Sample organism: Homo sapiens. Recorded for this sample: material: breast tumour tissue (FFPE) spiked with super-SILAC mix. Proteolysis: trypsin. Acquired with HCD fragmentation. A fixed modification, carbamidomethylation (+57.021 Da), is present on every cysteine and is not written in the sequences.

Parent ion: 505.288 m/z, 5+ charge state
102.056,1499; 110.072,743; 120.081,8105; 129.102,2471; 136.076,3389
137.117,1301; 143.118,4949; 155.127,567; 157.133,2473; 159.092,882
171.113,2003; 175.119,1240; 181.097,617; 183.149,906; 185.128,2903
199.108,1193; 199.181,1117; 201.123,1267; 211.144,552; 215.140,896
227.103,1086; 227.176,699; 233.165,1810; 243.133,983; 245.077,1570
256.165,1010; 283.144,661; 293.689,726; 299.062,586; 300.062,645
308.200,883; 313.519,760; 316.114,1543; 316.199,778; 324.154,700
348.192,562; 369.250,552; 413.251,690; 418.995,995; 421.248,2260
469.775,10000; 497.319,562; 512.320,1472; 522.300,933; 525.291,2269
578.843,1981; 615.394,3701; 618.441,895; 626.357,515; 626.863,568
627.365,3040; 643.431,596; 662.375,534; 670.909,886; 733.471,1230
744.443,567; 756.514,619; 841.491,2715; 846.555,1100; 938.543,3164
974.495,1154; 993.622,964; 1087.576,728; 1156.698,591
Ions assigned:
175.119	y(1) +R
615.394	y(5)
308.200	y(5)++
744.443	y(6) +E
841.491	y(7) +P
421.248	y(7)++
938.543	y(8) +P
469.775	y(8)++
313.519	y(8)+++
626.357	y(11)++ +ALE
171.113	b(2) +GL
413.251	b(4) +KN
512.320	b(5) +V
974.495	b(9)
1087.576	b(10) +I
525.291	y(9)-H2O++
143.118	a(2)
157.133	internal-AI-CO
185.128	internal-AI
199.108	internal-EP-CO
199.181	internal-IL-CO
215.140	internal-LE-CO
227.103	internal-EP
227.176	internal-IL
243.133	internal-LE
245.077	internal-DE
256.165	internal-LAA
316.114	internal-DEA
324.154	internal-EPP
369.250	internal-AILA
102.056	imm(E)
120.081	imm(F)
626.863	y(11)++ isotope
Shortlist:
1. GLKNVFDEAILAALEPPEPKKSR - firm
Modifications: none
Molecular formula: C114H188N30O34
Share of listed intensity explained: 66%
Bond coverage: 11 of 22
Protein match: Cell division control protein 42 homolog (CDC42, P60953)
Species: Homo sapiens
Observed mass: 2521.404 Da
Residues the ladder does not order: G1-L2, K3-N4, F6-A9, L11-A12, A13-E15, P19-S22